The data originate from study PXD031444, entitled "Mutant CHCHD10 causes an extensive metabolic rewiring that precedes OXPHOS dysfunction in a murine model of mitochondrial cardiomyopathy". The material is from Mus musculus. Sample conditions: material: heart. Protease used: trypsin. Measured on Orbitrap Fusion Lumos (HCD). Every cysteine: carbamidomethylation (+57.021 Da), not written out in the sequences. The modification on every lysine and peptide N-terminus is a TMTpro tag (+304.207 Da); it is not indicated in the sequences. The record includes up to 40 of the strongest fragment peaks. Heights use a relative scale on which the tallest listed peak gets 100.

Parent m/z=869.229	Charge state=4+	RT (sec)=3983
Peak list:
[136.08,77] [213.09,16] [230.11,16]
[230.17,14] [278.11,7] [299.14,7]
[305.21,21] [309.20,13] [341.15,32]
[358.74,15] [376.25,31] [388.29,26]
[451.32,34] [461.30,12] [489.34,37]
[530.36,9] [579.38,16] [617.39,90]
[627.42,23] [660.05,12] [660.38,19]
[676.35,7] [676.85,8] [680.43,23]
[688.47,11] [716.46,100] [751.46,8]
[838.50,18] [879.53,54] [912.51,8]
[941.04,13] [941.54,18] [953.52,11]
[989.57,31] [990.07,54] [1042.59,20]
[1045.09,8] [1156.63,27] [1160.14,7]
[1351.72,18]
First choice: AIQVYYNPDQPPKPGMIDSATQK
Reliability: very strong
Mods: only the fixed ones | Theoretical neutral mass: 3472.8846 Da | Explained intensity: 88% | Bond coverage: 16 of 22 | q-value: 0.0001 | Measured neutral mass: 3472.887 Da
Peak annotations:
- y1, 451.32
- y2, 579.38
- y3, 680.43
- y4, 751.46
- y5, 838.50
- y6, 953.52
- y10, 1351.72
- y12^2, 941.04
- y13^2, 989.57
- y13^3, 660.05
- b1, 376.25
- b2, 489.34
- b3, 617.39
- b4, 716.46
- b5, 879.53
- b6, 1042.59
- b7, 1156.63
- y14-NH3^2, 1045.09
- a4, 688.47
- int(PD), 213.09
- int(TQ), 230.11
- int(YN), 278.11
- int(PDQ), 341.15
- int(PK), 530.36
- int(PPK), 627.42
- Y immonium, 136.08
- whole tag, 305.21
- y13^3 iso1, 660.38
- y12^2 iso1, 941.54
- y13^2 iso1, 990.07